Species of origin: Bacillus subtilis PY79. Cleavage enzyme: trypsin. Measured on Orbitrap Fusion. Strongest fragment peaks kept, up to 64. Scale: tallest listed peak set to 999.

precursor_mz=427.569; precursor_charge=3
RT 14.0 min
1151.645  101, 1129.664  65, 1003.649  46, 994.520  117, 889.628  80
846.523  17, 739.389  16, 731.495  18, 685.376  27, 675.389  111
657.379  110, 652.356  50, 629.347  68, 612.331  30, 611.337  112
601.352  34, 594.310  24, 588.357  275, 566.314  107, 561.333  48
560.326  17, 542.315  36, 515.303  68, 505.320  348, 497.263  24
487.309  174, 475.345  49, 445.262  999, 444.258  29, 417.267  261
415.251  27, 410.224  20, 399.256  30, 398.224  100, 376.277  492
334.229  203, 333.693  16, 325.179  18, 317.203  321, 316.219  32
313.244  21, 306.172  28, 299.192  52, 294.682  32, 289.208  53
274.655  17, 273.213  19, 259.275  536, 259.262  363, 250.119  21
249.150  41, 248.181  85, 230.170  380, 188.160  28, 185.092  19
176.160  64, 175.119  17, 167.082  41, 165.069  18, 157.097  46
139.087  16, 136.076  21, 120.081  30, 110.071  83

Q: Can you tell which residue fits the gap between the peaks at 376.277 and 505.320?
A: The difference is 129.043, which corresponds to glutamate (E), residue mass 129.043.

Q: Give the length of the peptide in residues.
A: 7 residues long.

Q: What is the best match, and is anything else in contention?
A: [+229.1629]-SQPSM[+15.9949]EK[+229.1629]
Confidence in the match: 99%

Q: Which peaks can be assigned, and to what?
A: 157.097 = internal PS-CO, 167.082 = internal PS-H2O, 185.092 = internal PS, 230.170 = whole tag, 289.208 = a1, 317.203 = b1, 376.277 = y1, 417.267 = a2, 445.262 = b2, 487.309 = y2-H2O, 505.320 = y2, 542.315 = b3, 588.357 = y3-CH4SO, 601.352 = a4, 611.337 = b4-H2O, 629.347 = b4, 652.356 = y3, 675.389 = y4-CH4SO, 739.389 = y4

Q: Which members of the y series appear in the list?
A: y1, y2, y3 and y4.

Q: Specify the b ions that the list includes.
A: b1, b2, b3 and b4.

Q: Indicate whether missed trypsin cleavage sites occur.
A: Count: 0.

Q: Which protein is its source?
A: Putative ABC transporter substrate-binding lipoprotein YhfQ (yhfQ, C0SP94), residues 101 to 107.